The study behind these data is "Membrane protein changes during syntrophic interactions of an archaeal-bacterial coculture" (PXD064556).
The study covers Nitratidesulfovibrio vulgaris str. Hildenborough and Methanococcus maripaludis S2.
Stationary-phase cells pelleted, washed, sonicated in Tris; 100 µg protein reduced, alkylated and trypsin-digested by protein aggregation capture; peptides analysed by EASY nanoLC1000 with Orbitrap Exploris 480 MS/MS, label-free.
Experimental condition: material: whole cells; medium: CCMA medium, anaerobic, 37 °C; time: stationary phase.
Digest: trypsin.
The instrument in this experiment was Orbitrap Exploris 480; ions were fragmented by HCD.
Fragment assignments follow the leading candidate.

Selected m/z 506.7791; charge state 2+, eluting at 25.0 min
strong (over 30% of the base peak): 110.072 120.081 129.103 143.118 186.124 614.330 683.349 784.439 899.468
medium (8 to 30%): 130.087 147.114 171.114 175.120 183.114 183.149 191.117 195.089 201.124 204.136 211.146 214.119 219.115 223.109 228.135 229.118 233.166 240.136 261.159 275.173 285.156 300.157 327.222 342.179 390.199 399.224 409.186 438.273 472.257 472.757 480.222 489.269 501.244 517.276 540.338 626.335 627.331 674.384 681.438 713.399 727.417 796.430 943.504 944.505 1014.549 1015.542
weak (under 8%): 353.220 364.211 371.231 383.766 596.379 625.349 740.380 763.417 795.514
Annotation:
y1 +R	175.120
y3 +YY	501.244
y4 +I	614.330
y5 +V	713.399
y6 +A	784.439
y7 +D	899.468
b2 +ID	229.118
b3 +A	300.157
b4 +V	399.224
a2	201.124
a4	371.231
Likeliest peptide: IDAVIYYR
Reliability: confident
Modified residues: none | Error: +4.7 ppm | Intensity explained: 21% | Bond coverage: 6 of 7 | Observed mass: 1011.544 Da